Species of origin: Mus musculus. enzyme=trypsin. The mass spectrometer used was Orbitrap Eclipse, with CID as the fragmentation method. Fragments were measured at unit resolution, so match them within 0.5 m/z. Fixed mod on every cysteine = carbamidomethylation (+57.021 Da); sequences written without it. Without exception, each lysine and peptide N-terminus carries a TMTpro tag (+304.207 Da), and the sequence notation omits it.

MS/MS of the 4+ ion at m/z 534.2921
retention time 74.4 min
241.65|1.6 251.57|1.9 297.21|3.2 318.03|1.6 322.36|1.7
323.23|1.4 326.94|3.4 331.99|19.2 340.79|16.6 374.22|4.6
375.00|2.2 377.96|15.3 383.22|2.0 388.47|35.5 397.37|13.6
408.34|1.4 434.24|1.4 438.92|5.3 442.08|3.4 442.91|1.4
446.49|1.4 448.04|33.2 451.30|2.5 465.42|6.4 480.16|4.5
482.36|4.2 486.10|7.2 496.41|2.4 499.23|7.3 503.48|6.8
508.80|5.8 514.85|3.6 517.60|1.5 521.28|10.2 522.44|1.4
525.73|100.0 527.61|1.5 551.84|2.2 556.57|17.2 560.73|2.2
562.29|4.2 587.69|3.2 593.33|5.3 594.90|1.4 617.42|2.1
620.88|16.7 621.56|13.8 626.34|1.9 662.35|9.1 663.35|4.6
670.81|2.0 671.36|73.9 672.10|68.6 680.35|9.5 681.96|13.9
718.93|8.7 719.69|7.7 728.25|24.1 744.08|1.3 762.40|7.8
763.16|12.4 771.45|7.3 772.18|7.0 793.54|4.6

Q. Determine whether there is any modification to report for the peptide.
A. No modifications to list.

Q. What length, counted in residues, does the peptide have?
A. Its length is 12 residues.

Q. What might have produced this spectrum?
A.
1. CQSLTEDLEFRK - 99%

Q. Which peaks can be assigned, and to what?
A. b(3)²⁺ 340.79, y(3)²⁺ 377.96, b(4)²⁺ 397.37, y(8)³⁺ 448.04, y(1) 451.30, b(1) 465.42, y(6)²⁺ 556.57, b(2) 593.33, y(7)²⁺ 620.88, b(3)-H2O or y(8)-H2O²⁺ 662.35, y(8)²⁺ 671.36, b(3) 680.35, b(9)-H2O²⁺ 681.96, y(9)-H2O²⁺ 718.93, y(9)²⁺ 728.25, y(10)²⁺ 771.45, b(4) 793.54